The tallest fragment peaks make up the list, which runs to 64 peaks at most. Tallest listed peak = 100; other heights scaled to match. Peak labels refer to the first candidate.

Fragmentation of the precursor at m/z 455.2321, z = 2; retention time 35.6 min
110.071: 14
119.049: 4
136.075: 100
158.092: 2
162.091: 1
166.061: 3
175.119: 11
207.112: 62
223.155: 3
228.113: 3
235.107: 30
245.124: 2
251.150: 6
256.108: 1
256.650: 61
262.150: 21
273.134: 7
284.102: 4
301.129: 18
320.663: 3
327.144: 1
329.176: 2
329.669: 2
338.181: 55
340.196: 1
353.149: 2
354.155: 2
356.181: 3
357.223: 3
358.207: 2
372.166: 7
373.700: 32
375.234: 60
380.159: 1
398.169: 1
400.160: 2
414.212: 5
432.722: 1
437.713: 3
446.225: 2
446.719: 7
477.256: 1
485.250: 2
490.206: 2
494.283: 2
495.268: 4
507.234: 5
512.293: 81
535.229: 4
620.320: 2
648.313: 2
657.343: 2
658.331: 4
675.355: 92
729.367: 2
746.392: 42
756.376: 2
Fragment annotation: 136.075 (imm Y) | 675.355 (y5) | 512.293 (y4) | 207.112 (a2) | 256.650 (y4 2+) | 375.234 (y3) | 338.181 (y5 2+) | 746.392 (y6) | 373.700 (y6 2+) | 235.107 (b2) | 262.150 (y2) | 301.129 (internal-YH) | 110.071 (imm H) | 175.119 (y1) | 273.134 (internal-YH-CO) | 446.719 (parent-NH3 2+) | 372.166 (internal-AYH) | 251.150 (internal-HL) | 507.234 (a4) | 414.212 (internal-YHL) | 495.268 (y4-NH3) | 658.331 (y5-NH3) | 535.229 (b4) | 223.155 (internal-HL-CO) | 357.223 (y3-H2O) | 485.250 (internal-AYHL) | 329.669 (y5-NH3 2+) | 648.313 (b5) | 729.367 (y6-NH3) | 446.225 (parent-H2O 2+) | 494.283 (y4-H2O) | 245.124 (y2-NH3) | 358.207 (y3-NH3) | 657.343 (y5-H2O) | 620.320 (a5) | 158.092 (y1-NH3) | 329.176 (y5-H2O 2+) | 380.159 (b3-H2O) | 398.169 (b3)
Proposed peptide: YAYHLSR (confidence 99%)
Formula: C42H60N12O11
Monoisotopic mass: 908.4505 Da
Matched intensity: 95%
Taxon: Homo sapiens
Order taken from the database: none

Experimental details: Sampled organism(s): Homo sapiens. The spectra were recorded with HCD fragmentation.